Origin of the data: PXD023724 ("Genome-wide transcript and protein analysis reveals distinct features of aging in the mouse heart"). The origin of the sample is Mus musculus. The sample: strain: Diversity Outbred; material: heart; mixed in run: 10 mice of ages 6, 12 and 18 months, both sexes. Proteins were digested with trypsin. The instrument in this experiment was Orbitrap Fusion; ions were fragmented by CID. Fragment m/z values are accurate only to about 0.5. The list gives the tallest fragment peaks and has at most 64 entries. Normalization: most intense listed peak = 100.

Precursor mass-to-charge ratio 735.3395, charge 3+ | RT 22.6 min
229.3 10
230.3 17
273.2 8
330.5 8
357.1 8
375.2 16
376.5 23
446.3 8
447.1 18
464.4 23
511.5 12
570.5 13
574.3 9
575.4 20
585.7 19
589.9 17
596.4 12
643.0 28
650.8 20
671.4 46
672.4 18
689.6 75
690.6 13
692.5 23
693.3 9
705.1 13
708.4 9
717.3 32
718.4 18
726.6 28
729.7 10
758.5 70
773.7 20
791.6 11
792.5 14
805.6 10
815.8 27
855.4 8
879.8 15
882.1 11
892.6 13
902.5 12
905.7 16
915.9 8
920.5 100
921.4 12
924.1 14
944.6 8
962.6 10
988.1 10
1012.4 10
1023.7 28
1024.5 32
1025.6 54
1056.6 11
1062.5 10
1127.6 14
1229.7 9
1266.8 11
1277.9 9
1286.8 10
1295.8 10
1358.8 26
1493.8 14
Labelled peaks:
y1	376.5
y4	689.6
y6++	464.4
y7	1056.6
y9++	643.0
y12++	815.8
y14++	944.6
b2	446.3
b3	575.4
b5	791.6
b6	920.5
b11++	758.5
y4-H2O	671.4
b6-H2O	902.5
b13++ or y13++	879.8
p-H2O+++	729.7
y4-H2O isotope	672.4
y4 isotope	690.6
b6 isotope	921.4
Peptide matches:
- [TMT6plex]-SEESEEPMETDQNAK[TMT6plex] plus a sodium ion in place of a proton (+21.982 Da), site not determined	90%
Taxon: Mus musculus